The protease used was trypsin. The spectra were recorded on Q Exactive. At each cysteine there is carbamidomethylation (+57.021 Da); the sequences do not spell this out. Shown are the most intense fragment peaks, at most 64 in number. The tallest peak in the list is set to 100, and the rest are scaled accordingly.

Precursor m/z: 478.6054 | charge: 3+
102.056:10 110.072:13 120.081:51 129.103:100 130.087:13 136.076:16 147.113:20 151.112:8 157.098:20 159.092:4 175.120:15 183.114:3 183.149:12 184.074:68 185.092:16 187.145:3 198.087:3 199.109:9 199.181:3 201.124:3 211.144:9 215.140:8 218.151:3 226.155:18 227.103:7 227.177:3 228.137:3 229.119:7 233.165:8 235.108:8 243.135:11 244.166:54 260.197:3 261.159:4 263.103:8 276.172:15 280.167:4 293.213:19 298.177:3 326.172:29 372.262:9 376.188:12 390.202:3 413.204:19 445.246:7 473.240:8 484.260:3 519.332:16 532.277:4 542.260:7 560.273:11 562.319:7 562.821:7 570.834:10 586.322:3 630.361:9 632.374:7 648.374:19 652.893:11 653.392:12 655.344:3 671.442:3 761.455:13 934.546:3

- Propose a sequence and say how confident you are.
  - SPLDFLLEFKPK (99%)

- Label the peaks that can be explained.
  147.113,y1
244.166,y2
372.262,y3
519.332,y4
648.374,y5
761.455,y6
185.092,b2
298.177,b3
413.204,b4
560.273,b5
129.103,y1-H2O
130.087,y1-NH3
226.155,y2-H2O
630.361,y5-H2O
280.167,b3-H2O
542.260,b5-H2O
655.344,b6-H2O
157.098,a2
532.277,a5
326.172,internal PLD
376.188,internal LDF
390.202,internal LEF
473.240,internal PLDF
586.322,internal PLDFL
102.056,imm. E
120.081,imm. F